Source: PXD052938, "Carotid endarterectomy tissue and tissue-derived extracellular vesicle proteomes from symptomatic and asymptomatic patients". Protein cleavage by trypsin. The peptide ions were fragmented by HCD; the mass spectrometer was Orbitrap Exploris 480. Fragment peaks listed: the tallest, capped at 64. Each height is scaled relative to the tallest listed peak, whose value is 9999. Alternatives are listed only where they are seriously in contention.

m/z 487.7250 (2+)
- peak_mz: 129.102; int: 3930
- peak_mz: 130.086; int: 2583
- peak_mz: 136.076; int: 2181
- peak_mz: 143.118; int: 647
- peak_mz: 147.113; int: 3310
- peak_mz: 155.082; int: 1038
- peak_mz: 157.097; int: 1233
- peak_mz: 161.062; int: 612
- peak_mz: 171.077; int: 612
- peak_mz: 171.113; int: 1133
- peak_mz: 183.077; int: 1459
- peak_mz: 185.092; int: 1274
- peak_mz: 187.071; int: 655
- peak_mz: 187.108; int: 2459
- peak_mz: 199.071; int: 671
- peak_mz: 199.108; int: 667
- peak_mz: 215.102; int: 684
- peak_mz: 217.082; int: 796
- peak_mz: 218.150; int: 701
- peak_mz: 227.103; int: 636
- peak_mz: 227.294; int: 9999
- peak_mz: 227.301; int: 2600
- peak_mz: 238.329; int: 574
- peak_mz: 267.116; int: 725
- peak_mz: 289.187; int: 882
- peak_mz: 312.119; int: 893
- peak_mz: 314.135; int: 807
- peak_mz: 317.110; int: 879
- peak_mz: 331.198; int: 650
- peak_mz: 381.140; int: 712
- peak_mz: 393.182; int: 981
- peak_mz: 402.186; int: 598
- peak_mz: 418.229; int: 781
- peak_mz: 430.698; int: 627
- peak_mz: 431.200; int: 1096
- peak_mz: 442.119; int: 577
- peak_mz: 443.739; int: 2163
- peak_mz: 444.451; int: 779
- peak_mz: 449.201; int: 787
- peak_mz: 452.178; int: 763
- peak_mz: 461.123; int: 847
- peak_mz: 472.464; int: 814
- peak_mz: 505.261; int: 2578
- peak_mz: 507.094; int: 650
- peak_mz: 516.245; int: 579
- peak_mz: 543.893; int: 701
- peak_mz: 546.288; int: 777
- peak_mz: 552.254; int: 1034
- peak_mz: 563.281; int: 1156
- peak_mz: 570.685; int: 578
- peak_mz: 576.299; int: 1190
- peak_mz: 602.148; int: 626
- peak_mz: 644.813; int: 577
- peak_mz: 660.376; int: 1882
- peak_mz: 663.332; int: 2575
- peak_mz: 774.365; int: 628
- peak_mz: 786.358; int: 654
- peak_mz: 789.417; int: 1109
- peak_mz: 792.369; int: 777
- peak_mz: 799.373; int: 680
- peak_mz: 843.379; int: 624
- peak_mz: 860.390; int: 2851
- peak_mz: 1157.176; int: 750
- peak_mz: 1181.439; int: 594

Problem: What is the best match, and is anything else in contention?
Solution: [Gln->pyro-Glu]-QAESASEAAK
Probability: 0.99

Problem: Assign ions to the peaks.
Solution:
y1-H2O	129.102
y1-NH3	130.086
y1	147.113
a2	155.082
b2	183.077
y2	218.150
y3	289.187
b3	312.119
b4-H2O	381.140
y4	418.229
b5-H2O	452.178
y5	505.261
y6	576.299
y7	663.332
y8-H2O	774.365
y8	792.369

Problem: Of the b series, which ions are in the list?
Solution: b2 and b3.

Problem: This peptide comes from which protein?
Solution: B-cell receptor-associated protein 31 (BCAP31, P51572), residues 139 to 148.